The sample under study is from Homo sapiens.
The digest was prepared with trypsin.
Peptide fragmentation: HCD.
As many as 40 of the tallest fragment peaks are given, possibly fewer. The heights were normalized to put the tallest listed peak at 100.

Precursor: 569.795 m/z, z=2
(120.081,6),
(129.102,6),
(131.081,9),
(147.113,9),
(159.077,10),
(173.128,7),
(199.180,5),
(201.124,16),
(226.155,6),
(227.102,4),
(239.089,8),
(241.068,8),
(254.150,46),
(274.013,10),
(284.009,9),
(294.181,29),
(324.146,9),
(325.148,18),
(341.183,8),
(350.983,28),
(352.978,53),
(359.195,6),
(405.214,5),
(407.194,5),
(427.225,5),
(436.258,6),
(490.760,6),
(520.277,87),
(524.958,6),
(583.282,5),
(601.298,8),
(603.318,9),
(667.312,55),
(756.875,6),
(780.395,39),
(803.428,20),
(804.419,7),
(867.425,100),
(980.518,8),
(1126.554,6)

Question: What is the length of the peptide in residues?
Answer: 10 residues in total.

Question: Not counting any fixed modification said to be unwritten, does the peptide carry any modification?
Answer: Yes, report oxidation on M6.

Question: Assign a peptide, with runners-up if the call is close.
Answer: GTLSLM[Oxidation]PEFK
Estimated confidence: firm

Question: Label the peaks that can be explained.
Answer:
* 120.081 = imm(F)
* 129.102 = y1-H2O
* 131.081 = a2
* 147.113 = y1
* 159.077 = b2
* 173.128 = int. LS-CO
* 201.124 = int. LS
* 227.102 = int. PE
* 254.150 = b3-H2O
* 294.181 = y2
* 341.183 = b4-H2O
* 359.195 = b4
* 405.214 = y3-H2O
* 490.760 = y8++
* 520.277 = y4
* 601.298 = b6-H2O
* 603.318 = y5-CH4SO
* 667.312 = y5
* 780.395 = y6
* 803.428 = y7-CH4SO
* 867.425 = y7
* 980.518 = y8